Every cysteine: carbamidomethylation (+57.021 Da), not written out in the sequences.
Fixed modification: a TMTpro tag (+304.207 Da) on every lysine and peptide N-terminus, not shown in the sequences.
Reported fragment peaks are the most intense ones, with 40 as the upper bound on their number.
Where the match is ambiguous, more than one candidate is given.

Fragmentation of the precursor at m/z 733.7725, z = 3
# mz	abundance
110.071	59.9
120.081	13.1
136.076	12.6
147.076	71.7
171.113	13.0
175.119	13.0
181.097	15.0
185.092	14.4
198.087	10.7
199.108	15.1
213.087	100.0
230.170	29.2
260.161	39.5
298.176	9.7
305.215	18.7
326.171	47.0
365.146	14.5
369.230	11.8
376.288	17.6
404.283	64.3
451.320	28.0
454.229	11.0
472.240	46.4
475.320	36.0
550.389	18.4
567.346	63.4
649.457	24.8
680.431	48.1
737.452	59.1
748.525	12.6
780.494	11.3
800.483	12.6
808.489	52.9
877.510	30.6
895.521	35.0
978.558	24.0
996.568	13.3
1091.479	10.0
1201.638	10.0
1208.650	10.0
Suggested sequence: GIPLDQGSELHVVVK
Estimated confidence: very strong, 99%
Mods: only the fixed ones
Chemical formula: C87[13C]14H169N21[15N]4O28
Calculated monoisotopic mass: 2198.2920 Da
Matched intensity: 19%
Protein: Dysferlin (DYSF, O75923)
Assigned peaks:
110.071 → imm(H)
305.215 → cleaved tag
451.320 → y1
475.320 → b2
550.389 → y2
649.457 → y3
748.525 → y4
800.483 → b5
1201.638 → b9
Probably mixed in: VYLGASTPDLQ, 2+, precursor 734.40. Ions: y1 147.076, y2 260.161, y4 472.240, b2 567.346, b3 680.431, b4 737.452, b5 808.489, b6 895.521, b7 996.568, b9 1208.650

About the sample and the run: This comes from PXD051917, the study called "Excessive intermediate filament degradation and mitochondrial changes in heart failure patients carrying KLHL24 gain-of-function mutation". The material is from Homo sapiens. The digest was prepared with trypsin. MS/MS on Orbitrap Exploris 480, fragmentation by HCD.